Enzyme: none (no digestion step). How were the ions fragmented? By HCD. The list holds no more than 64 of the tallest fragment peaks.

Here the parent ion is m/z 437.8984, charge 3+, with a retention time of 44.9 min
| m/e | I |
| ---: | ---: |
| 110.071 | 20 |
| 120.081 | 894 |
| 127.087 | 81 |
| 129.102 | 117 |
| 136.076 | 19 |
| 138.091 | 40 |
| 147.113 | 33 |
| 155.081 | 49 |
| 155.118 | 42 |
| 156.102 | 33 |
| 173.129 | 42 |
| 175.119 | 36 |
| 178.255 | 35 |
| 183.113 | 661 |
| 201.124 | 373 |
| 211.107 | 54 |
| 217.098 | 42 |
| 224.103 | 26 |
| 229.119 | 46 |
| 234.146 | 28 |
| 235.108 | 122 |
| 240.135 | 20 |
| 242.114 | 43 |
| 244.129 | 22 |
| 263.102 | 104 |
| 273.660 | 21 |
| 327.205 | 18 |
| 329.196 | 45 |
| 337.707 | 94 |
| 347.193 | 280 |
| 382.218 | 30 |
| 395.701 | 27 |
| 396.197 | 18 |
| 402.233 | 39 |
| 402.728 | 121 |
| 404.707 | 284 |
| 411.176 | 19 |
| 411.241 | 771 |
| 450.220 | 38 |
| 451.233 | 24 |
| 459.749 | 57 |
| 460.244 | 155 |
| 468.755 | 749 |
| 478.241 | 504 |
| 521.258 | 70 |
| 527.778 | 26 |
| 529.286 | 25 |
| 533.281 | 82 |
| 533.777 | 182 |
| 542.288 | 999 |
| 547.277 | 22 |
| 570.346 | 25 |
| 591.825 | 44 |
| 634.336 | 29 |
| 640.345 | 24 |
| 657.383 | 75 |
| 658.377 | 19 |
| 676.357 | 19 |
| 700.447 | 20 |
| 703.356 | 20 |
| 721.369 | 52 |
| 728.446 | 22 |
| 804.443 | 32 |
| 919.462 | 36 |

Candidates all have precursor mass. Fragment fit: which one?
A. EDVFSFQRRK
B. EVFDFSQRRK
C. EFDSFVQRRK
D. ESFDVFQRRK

B, peptide EVFDFSQRRK. b and y ions matched: 3 for A, 7 for B, 2 for C and 2 for D.

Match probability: 99%
Fragment matches:
120.081 imm. F
129.102 y1-H2O
147.113 y1
201.124 a2
211.107 b2-H2O
217.098 internal FS-H2O
229.119 b2
235.108 internal FS
263.102 internal FD
329.196 y5-NH3 2+
337.707 y5 2+
402.233 y6-H2O 2+
402.728 y6-NH3 2+
411.241 y6 2+
459.749 y7-H2O 2+
460.244 y7-NH3 2+
468.755 y7 2+
533.281 y8-H2O 2+
533.777 y8-NH3 2+
542.288 y8 2+
570.346 y4-NH3
591.825 y9 2+
657.383 y5-NH3
804.443 y6-NH3